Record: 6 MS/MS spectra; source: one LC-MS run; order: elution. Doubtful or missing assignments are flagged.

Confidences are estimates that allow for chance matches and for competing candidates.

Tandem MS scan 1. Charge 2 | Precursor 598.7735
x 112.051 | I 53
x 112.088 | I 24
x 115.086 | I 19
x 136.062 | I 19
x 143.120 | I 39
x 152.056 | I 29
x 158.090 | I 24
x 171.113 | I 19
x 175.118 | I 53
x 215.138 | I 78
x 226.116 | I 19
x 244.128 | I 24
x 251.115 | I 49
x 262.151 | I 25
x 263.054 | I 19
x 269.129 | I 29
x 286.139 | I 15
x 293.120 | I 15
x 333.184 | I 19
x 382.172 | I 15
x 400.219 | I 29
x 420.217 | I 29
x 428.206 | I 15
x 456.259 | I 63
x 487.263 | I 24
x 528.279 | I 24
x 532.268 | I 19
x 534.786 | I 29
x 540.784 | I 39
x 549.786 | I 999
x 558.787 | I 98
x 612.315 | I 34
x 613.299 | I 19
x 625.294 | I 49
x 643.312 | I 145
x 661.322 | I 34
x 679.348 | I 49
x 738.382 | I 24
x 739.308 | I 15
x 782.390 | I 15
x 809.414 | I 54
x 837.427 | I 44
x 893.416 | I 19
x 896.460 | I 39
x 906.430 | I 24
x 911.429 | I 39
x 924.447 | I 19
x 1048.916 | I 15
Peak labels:
a2	143.120
y1-NH3	158.090
b2	171.113
y1	175.118
y2	262.151
y3	333.184
y8-H3PO4(2+)	400.219
y4	420.217
b4	456.259
parent-H3PO4(2+)	549.786
y7-H3PO4	643.312
b7-H3PO4	679.348
b9-H3PO4	837.427
b10-H3PO4	924.447
First choice: AVERPGS[+79.9663]SASR (prob. 95%)
PTMs: phosphorylation on S7; Monoisotopic mass: 1195.5347 Da; Error: -1.9 ppm; Neutral mass: 1195.532 Da

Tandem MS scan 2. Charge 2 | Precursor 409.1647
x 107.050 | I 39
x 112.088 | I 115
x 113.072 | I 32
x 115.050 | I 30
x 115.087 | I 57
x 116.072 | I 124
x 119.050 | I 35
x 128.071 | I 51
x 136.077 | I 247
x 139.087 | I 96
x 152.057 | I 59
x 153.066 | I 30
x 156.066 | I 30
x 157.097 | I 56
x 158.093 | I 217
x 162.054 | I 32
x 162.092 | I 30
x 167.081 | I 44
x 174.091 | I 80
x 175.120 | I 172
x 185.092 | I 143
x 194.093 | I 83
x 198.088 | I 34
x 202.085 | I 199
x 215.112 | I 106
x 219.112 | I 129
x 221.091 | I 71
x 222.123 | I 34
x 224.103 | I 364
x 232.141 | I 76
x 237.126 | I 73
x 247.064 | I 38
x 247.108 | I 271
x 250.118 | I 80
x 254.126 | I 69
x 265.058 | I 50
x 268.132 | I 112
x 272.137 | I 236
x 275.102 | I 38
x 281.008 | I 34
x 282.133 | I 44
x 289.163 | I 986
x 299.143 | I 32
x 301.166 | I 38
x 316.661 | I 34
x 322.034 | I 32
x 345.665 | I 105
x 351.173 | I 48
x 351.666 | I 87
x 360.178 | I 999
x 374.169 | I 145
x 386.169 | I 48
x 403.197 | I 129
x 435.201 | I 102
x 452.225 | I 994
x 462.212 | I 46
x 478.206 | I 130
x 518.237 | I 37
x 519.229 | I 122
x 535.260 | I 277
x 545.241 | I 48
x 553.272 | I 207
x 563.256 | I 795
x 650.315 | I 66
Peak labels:
imm(R-NH3)	112.088
internal-GG	115.050
imm(Y)	136.077
y1-NH3	158.093
b2-H3PO4	167.081
y1	175.120
y2-NH3	215.112
internal-YG	221.091
y2	232.141
b2	265.058
b3-H3PO4	268.132
y3-NH3	272.137
y3	289.163
y6-H2O(2+)	316.661
parent-H3PO4(2+)	360.178
y4-NH3	435.201
y4	452.225
y5-H2O	535.260
b6-H3PO4	545.241
y5	553.272
y6	650.315
First choice: S[+79.9663]PTYGGR (prob. 99%)
PTMs: phosphorylation on S1; Monoisotopic mass: 816.3167 Da; Error: -2.3 ppm; Neutral mass: 816.315 Da

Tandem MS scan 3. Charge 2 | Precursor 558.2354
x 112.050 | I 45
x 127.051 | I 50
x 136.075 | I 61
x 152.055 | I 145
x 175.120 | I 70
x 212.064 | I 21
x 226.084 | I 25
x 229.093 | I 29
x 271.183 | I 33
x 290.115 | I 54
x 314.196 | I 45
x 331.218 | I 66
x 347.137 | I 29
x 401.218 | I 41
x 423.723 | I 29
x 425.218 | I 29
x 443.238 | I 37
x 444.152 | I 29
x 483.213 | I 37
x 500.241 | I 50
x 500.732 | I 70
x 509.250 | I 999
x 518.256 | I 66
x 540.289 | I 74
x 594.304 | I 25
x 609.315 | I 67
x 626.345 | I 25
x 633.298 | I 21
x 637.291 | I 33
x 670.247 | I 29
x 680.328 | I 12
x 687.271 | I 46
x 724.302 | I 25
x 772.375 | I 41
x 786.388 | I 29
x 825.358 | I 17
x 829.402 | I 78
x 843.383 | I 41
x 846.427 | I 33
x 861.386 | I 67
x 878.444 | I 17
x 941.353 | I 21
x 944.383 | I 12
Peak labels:
imm(Y)	136.075
y1	175.120
b3-NH3	212.064
b3	229.093
y2-NH3	314.196
y2	331.218
y7-H3PO4(2+)	423.723
y3-NH3	443.238
parent-H3PO4(2+)	509.250
y4-NH3	540.289
y5-H3PO4	626.345
b7-H3PO4	687.271
y5	724.302
b8-H3PO4	843.383
y7-H3PO4	846.427
b8	941.353
y7	944.383
First choice: GNGYS[+79.9663]PERR (prob. 98%)
PTMs: phosphorylation on S5; Monoisotopic mass: 1114.4557 Da; Error: +0.5 ppm; Neutral mass: 1114.456 Da

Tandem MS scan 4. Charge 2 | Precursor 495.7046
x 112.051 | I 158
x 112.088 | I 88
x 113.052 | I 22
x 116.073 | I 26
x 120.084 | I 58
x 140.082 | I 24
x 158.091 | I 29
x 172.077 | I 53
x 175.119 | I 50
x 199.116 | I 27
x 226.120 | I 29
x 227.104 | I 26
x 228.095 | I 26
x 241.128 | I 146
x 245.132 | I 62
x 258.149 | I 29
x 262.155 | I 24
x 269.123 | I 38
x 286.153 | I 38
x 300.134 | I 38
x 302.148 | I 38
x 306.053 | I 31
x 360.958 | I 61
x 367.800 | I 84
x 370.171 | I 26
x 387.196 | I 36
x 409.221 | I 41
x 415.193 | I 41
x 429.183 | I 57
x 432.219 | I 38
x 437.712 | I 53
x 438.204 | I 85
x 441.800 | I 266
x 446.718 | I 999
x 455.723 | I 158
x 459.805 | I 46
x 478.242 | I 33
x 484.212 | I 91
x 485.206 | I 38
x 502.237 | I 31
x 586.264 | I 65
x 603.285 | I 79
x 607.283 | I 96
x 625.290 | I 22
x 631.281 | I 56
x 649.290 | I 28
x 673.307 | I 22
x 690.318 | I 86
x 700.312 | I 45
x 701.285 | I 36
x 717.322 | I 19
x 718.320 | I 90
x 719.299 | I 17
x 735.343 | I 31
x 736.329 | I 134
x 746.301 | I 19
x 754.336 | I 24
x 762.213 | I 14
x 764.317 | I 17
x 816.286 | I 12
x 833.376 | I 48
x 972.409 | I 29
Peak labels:
imm(R-NH3)	112.088
y1-NH3	158.091
y1	175.119
y2	262.155
b2-NH3	269.123
b2	286.153
a3	387.196
y3	409.221
b3	415.193
parent-H3PO4(2+)	446.718
y4-H3PO4	478.242
b4-H3PO4	484.212
y5-H3PO4	607.283
b5-H3PO4	631.281
b6-H3PO4	718.320
y6-H3PO4	736.329
b6	816.286
First choice: REES[+79.9663]FSR (prob. 98%)
PTMs: phosphorylation on S4; Monoisotopic mass: 989.3968 Da; Error: -2.1 ppm; Neutral mass: 989.395 Da

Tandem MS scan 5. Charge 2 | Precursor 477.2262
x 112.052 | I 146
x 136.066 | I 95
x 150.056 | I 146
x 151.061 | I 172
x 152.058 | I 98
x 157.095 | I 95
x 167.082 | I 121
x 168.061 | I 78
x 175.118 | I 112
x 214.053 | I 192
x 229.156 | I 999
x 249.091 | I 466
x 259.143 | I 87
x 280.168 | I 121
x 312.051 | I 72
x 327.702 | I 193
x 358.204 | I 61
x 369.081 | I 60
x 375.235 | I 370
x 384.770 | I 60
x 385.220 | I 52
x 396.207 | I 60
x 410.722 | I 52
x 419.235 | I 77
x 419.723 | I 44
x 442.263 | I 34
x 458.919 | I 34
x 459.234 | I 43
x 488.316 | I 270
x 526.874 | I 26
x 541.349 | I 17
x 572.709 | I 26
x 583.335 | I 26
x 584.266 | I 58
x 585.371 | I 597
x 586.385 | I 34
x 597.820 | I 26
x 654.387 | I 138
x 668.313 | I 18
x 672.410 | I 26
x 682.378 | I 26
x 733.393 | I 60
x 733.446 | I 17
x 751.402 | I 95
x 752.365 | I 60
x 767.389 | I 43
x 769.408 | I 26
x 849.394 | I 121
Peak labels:
y1	175.118
y2-NH3	259.143
y6-H3PO4(2+)	327.702
y3-NH3	358.204
b3	369.081
y3	375.235
y4	488.316
y5	585.371
y6-H3PO4	654.387
y6	752.365
First choice: NSS[+79.9663]PIVTR (prob. 98%)
PTMs: phosphorylation on S3; Monoisotopic mass: 952.4379 Da; Error: -0.1 ppm; Neutral mass: 952.438 Da

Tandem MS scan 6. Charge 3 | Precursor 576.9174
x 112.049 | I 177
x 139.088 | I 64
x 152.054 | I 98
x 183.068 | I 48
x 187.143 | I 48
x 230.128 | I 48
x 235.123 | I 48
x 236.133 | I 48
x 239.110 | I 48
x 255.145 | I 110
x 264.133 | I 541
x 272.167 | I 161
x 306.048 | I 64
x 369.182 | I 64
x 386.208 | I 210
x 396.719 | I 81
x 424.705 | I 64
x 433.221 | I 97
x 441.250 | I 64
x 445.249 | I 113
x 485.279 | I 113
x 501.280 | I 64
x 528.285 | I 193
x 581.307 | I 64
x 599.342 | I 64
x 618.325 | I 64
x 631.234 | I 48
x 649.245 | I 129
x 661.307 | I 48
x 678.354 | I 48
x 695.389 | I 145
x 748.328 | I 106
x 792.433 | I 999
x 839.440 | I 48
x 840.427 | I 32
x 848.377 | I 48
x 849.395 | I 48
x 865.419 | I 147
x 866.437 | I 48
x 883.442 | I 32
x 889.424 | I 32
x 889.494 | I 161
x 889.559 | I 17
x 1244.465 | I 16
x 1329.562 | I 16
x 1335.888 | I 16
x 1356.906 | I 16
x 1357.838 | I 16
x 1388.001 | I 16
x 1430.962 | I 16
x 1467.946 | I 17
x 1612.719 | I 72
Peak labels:
y2-NH3	255.145
y2	272.167
y3-NH3	369.182
y3	386.208
y4	485.279
b5-H2O	631.234
b5	649.245
b6	748.328
y8-H3PO4	883.442
b10	1244.465
First choice: M[+15.9949]KEEDVS[+79.9663]SQNVNPR (prob. 50%) or M[+15.9949]KEEDVSS[+79.9663]QNVNPR (prob. 40%)
Neutral mass: 1727.730 Da

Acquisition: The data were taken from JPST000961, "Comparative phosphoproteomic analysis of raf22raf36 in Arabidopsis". The analysed material came from Arabidopsis thaliana. The study examines how the Raf-like kinases Raf36 and Raf22, which act downstream of SnRK2 kinases, shape abscisic acid (ABA) signalling in Arabidopsis. Phosphoproteomes of wild-type and raf22raf36-1 double mutant plants were compared to find proteins phosphorylated downstream of these kinases. The protease here was trypsin. Data acquired on TripleTOF 5600.